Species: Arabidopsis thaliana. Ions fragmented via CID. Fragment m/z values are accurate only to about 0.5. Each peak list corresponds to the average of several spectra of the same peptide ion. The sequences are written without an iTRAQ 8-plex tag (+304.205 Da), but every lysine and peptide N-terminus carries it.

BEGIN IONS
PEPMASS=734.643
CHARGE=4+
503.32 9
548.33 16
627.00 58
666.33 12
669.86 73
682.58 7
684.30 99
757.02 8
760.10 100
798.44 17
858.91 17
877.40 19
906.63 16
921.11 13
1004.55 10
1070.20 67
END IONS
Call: DTYLNTEEFIDAVAAELKER
Probability: 60%
Interpreted peaks:
760.10,y11++
1070.20,y16++
684.30,b3+
858.91,b12++
503.32,b2-H2O+
666.33,b3-H2O+
757.02,b10-H2O++